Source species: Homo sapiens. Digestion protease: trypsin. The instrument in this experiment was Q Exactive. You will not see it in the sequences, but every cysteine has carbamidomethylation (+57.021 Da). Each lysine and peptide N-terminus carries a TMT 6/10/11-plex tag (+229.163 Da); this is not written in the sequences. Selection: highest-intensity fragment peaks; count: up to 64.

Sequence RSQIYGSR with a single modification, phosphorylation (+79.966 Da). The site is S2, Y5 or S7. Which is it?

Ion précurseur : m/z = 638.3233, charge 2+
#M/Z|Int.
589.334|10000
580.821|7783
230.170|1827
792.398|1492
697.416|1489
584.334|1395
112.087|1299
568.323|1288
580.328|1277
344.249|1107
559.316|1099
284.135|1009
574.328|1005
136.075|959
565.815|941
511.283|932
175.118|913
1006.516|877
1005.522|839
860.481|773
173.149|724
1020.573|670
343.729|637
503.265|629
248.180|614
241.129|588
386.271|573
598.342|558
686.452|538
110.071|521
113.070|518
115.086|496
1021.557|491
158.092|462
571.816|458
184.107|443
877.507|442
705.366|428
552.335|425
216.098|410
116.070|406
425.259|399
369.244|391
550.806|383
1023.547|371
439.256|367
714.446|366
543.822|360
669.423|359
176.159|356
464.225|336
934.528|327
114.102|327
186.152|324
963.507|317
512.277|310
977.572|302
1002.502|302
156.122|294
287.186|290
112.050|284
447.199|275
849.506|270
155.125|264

The site is S7, that is, RSQIYGS(+79.97)R. Judged by b5++ at 439.256, b5 at 877.507 and b6 at 934.528, the fit is to S7 and not to Y5. The modification must be on S7, not on S2, to fit b5++ at 439.256, b4 at 714.446 and b5 at 877.507.

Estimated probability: 99%
Annotation:
mz,ion
589.33,parent-H3PO4++
230.17,cleaved tag
792.40,y7-H3PO4
697.42,b4-NH3
584.33,b3-NH3
112.09,immonium R-NH3
136.08,immonium Y
175.12,y1
860.48,b5-NH3
386.27,b1
686.45,a4
158.09,y1-NH3
877.51,b5
705.37,y6-H3PO4
439.26,b5++
714.45,b4
464.23,y4-H3PO4
934.53,b6